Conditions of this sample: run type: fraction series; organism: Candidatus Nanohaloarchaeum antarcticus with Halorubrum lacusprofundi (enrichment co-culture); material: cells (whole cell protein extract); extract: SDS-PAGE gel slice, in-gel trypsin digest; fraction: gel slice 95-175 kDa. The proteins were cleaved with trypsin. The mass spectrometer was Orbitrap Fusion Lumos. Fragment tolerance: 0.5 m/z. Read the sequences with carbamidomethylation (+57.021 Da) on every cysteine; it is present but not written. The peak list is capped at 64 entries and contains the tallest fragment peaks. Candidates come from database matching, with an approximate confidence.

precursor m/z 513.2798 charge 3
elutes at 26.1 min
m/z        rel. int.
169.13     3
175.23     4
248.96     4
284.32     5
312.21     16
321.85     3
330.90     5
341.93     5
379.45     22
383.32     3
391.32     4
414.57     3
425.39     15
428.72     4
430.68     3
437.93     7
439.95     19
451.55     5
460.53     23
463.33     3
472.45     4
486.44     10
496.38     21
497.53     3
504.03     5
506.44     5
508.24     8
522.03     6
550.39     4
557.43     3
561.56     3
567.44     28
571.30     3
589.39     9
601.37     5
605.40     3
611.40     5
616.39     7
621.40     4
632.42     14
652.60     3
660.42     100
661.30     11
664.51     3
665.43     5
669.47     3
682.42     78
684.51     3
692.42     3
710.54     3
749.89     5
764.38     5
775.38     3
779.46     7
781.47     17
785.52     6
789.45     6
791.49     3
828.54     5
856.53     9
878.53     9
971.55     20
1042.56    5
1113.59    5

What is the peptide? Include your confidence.
AYRPTAPVDAALHR
Probability: 0.99
Alternative assignments: none in contention

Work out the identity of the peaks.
{"y1": 175.23, "y2": 312.21, "b7^2": 379.45, "y3": 425.39, "y8^2": 439.95, "b9^2": 486.44, "y4": 496.38, "y4 13C": 497.53, "y5-17": 550.39, "b11^2": 557.43, "y5": 567.44, "b5": 589.39, "a6": 632.42, "y12^2": 652.60, "b6": 660.42, "b6 13C": 661.30, "y6-17": 665.43, "y6": 682.42, "y7": 781.47, "b8": 856.53, "y8": 878.53, "b9": 971.55, "b10": 1042.56, "b11": 1113.59}